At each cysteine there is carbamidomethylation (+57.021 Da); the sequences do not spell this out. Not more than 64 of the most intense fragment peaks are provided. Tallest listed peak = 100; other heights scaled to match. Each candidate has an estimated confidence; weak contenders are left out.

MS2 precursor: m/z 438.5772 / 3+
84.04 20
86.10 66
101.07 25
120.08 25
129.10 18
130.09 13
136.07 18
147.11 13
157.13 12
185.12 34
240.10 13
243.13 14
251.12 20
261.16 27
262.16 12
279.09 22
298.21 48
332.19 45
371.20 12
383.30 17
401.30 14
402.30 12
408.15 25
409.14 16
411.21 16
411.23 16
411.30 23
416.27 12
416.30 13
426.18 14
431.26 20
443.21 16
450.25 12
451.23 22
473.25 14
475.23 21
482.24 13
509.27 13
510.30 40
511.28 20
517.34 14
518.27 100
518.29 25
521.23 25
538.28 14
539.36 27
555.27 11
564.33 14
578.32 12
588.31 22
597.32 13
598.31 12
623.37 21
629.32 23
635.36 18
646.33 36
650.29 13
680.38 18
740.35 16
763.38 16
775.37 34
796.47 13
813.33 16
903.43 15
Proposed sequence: LALLQEQWAGGK, high, 99%
PTMs: none
Chemical formula: C60H96N16O17
Monoisotopic mass: 1312.7139 Da
Bond coverage: 7 of 11
Order not shown by the fragments: L1-L3, A9-G11
Fragment ions:
  84.04 Imm-E-H2O
  86.10 Imm-L/I
  101.07 Imm-Q
  130.09 y1-NH3
  147.11 y1
  157.13 a2
  298.21 b3
  332.19 y4
  383.30 a4
  411.30 b4
  443.21 y8-H2O^2
  518.27 y5
  539.36 b5
  646.33 y6
  775.37 y7
  903.43 y8

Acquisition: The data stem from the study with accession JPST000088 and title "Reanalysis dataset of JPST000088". Species sampled: Homo sapiens. Human dermal fibroblast proteome digested, analysed without prefractionation on a two-meter-long monolithic silica C18 capillary column coupled to a TripleTOF 5600; searched with ProteinPilot, X!Tandem and Comet at 1% FDR. The enzyme used for digestion was trypsin. Recorded on TripleTOF 5600.